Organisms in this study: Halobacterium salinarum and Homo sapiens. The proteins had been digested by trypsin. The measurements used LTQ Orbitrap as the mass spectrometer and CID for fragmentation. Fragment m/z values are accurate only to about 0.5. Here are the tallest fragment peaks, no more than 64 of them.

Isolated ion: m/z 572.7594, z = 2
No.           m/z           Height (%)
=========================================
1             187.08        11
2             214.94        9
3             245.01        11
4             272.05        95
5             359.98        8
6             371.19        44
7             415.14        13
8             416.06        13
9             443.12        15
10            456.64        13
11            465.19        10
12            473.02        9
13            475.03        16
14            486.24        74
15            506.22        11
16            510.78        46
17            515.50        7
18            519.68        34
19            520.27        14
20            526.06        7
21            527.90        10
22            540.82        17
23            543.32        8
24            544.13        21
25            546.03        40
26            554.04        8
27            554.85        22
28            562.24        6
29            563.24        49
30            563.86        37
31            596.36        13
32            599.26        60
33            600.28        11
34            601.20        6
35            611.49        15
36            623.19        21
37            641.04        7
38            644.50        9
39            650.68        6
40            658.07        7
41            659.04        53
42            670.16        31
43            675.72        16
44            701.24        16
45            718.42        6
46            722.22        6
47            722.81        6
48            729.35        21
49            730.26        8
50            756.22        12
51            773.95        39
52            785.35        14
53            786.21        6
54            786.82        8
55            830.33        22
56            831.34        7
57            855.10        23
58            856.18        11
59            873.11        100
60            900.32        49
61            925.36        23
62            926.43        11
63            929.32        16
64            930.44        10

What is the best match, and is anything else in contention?
DEDDALDVPR (confidence 0.99)

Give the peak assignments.
mz,ion
245.01,b2
272.05,y2
359.98,b3
371.19,y3
475.03,b4
486.24,y4
527.90,b5-H2O
546.03,b5
563.86,p-H2O 2+
599.26,y5
600.28,y5 isotope
641.04,b6-H2O
659.04,b6
670.16,y6
756.22,b7-H2O
773.95,b7
785.35,y7
786.21,y7 isotope
855.10,b8-H2O
856.18,b8-H2O isotope
873.11,b8
900.32,y8